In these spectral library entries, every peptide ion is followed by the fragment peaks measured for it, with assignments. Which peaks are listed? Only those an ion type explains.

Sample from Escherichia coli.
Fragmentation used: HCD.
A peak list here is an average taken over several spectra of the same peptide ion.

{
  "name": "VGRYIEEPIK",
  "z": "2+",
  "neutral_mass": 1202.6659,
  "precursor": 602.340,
  "msms": {"84.05": [26, "Imm-E-H2O"], "84.08": [51, "Imm-K-NH3"], "86.10": [86, "Imm-L/I"], "102.06": [10, "Imm-E"], "129.10": [100, "a2"], "130.09": [47, "y1-NH3"], "136.08": [25, "Imm-Y"], "147.11": [84, "y1"], "260.20": [9, "y2"], "357.25": [28, "y3"], "424.22": [11, "b7++"], "472.75": [21, "b8++"], "589.35": [11, "b5"], "690.40": [9, "a6"], "701.38": [13, "b6-NH3"], "718.39": [28, "b6"], "819.45": [14, "a7"], "847.43": [78, "b7"], "1029.58": [23, "y8-H2O"], "1057.56": [23, "b9"]}
}
Confidence in the match: 0.99

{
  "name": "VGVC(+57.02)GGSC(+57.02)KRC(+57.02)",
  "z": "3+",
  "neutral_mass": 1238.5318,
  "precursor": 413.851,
  "msms": {"129.10": [44, "a2"], "133.04": [26, "Imm-C(cam)"], "157.10": [18, "b2"], "179.05": [4, "y1"], "218.06": [4, "int(C(+57.02)G)"], "260.11": [2, "int(VC(+57.02))"], "275.08": [2, "int(C(+57.02)GG)"], "328.80": [1, "y8+++"], "335.15": [7, "y2"], "384.17": [4, "y6++"], "403.67": [2, "y7-H2O++"], "445.23": [2, "y3-H2O"], "463.24": [4, "y3"], "464.25": [2, "y3 M+1"], "483.69": [9, "y8-H2O++"], "484.18": [14, "y8-NH3++"], "492.69": [100, "y8++"], "542.23": [17, "y9++"], "570.74": [61, "y10++"], "623.28": [6, "y4"], "710.30": [6, "y5"], "767.33": [9, "y6"], "824.35": [33, "y7"], "984.38": [22, "y8"]}
}
Confidence in the match: 0.99

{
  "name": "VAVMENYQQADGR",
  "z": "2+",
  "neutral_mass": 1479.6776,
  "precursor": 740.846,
  "msms": {"136.08": [13, "Imm-Y"], "143.12": [35, "a2"], "171.11": [100, "b2"], "175.12": [29, "y1"], "232.14": [71, "y2"], "261.09": [18, "int(ME)"], "270.18": [48, "b3"], "360.16": [31, "int(VME)"], "431.19": [15, "int(AVME)"], "546.26": [29, "y5"], "657.29": [15, "y6-NH3"], "674.32": [39, "y6"], "837.39": [40, "y7"], "951.43": [72, "y8"], "1062.47": [15, "y9-H2O"], "1080.47": [69, "y9"], "1211.50": [73, "y10"], "1310.58": [18, "y11"]}
}
Confidence in the match: 0.99

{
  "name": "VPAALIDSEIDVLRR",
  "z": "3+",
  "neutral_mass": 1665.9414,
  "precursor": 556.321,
  "msms": {"169.13": [38, "a2"], "175.12": [46, "y1"], "197.13": [32, "b2"], "240.13": [50, "int(PAA)"], "353.22": [13, "int(PAAL)"], "494.28": [55, "y8++"], "523.30": [20, "y14+++"], "543.37": [16, "y4"], "551.80": [24, "y9++"], "608.34": [38, "y10++"], "664.88": [37, "y11++"], "700.40": [77, "y12++"], "735.92": [100, "y13++"], "784.44": [24, "y14++"]}
}
Confidence in the match: 0.99

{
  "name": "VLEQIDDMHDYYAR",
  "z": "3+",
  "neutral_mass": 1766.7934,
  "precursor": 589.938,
  "msms": {"136.08": [35, "Imm-Y"], "175.12": [46, "y1"], "185.16": [79, "a2"], "213.16": [31, "b2"], "572.28": [35, "y4"], "687.31": [25, "y5"], "795.39": [100, "b7-H2O"], "824.37": [25, "y6"], "955.40": [13, "y7"], "1185.46": [20, "y9"], "1298.54": [13, "y10"]}
}
Confidence in the match: 0.99